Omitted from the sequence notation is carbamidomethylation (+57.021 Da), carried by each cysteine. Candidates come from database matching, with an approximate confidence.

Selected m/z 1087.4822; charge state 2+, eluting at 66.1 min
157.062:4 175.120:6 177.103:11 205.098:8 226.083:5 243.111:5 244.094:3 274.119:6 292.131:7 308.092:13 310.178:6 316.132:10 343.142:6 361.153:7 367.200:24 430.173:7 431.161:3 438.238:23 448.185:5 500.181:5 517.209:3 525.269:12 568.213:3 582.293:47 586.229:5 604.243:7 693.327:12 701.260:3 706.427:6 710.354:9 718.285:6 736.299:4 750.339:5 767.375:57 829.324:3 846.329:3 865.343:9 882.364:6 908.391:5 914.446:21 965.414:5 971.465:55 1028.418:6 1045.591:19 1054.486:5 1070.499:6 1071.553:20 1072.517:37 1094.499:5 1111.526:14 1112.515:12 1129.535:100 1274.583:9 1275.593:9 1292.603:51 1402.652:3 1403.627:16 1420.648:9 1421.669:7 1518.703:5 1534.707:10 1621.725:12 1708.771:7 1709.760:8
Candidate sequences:
1) GFSSSSSNQYGTGFGQGSAGYK	99%
Monoisotopic mass: 2172.9348 Da
Cleavages seen: 18 of 21
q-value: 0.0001
Species: Ixodes scapularis
Stretches of unproven order: G1-F2, Y21-K22
Peak annotations:
- 1129.535: y12
- 767.375: y8
- 971.465: y10
- 1292.603: y13
- 582.293: y6
- 1072.517: y11
- 367.200: y3
- 438.238: y4
- 914.446: y9
- 1403.627: y14-NH3
- 1111.526: y12-H2O
- 1621.725: y16
- 1112.515: y12-NH3
- 525.269: y5
- 693.327: y7-NH3
- 177.103: a2
- 1534.707: y15
- 1275.593: y13-H2O isotope
- 865.343: b9-NH3
- 1420.648: y14
- 1274.583: y13-H2O
- 710.354: y7
- 1709.760: y17 isotope
- 205.098: b2
- 361.153: b4-H2O
- 292.131: b3
- 1708.771: y17
- 310.178: y2
- 882.364: b9
- 274.119: b3-H2O
- 448.185: b5-H2O
- 243.111: int. NQ
- 736.299: b8-H2O
- 1402.652: y14-H2O

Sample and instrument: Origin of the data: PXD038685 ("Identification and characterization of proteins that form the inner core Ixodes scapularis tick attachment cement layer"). Species listed for the study: Ixodes scapularis and Oryctolagus cuniculus. Conditions of this sample: extract: urea protein extract, trypsin digest. Protease: trypsin. Acquisition was done on Q Exactive HF.